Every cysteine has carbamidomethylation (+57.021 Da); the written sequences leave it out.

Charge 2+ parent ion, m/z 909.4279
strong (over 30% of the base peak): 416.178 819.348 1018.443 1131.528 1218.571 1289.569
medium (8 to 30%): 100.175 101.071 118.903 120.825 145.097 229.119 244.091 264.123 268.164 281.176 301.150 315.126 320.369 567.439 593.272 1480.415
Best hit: TAQDLASIAQDNAEDAGK
Probability: 0.90
Elemental formula: C73H120N22O32
Protein: NAD(P)-binding domain-containing protein (LOC112292593, A0A7I4F661)
Protein positions: 263-280
Organism: Physcomitrium patens
Observed mass: 1816.841 Da
Matched peaks: 819.35: y8, 1018.44: y10, 1131.53: y11, 301.15: b3, 416.18: b4, 145.10: a2, 229.12: int(DL), 244.09: int(QD), 101.07: Q immonium

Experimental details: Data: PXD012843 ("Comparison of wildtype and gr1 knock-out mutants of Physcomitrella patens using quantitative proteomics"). The origin of the sample is Physcomitrium patens. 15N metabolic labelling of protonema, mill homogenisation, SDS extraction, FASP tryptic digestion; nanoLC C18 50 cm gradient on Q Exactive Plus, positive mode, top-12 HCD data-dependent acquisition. Recorded for this sample: material: protonema; treatment: low light; mixed genotypes: wild type background (plastid roGFP2 sensor line) and gr1 knockout. The proteins had been digested by trypsin. Tandem mass spectra were obtained by HCD.